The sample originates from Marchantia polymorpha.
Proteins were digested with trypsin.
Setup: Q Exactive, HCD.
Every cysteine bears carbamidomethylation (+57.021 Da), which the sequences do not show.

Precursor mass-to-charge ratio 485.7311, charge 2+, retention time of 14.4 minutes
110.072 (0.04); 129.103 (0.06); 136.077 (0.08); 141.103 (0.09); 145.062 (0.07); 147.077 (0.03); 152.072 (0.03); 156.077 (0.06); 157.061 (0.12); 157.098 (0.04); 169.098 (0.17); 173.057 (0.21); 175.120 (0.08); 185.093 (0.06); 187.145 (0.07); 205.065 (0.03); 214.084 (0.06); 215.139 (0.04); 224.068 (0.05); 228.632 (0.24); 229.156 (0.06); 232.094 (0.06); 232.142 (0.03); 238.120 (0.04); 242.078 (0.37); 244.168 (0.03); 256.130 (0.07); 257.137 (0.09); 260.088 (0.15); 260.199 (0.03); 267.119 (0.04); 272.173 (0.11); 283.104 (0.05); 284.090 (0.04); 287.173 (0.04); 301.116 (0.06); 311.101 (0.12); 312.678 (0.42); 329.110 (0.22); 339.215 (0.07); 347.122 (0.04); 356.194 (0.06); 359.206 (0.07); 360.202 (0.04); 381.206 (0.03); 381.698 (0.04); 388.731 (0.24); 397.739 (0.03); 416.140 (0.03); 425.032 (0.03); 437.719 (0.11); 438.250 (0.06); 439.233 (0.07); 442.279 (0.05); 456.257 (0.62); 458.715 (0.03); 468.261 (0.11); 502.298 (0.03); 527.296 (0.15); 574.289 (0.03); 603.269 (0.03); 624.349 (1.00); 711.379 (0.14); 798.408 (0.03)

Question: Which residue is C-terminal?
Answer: R (arginine).

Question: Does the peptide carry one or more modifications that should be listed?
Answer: No, none to report.

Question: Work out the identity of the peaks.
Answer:
mz,ion
175.120,y1
359.206,y3
456.257,y4
527.296,y5
624.349,y6
312.678,y6++
711.379,y7
356.194,y7++
798.408,y8
173.057,b2
260.088,b3
347.122,b4
438.250,y4-H2O
439.233,y4-NH3
242.078,b3-H2O
329.110,b4-H2O
145.062,a2
232.094,a3
141.103,internal PA-CO
157.098,internal SP-CO
169.098,internal PA
185.093,internal SP
238.120,internal SPA-H2O
256.130,internal SPA

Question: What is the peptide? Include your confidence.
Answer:
  DGSSPAPPSR | 99%

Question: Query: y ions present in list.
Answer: y1, y3, y4, y5, y6, y7 and y8.

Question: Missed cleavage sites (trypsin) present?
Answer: There are none.

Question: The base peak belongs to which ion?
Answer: Identity of m/z 624.349: y6 - the last 6 residues (PAPPSR), charge 1+.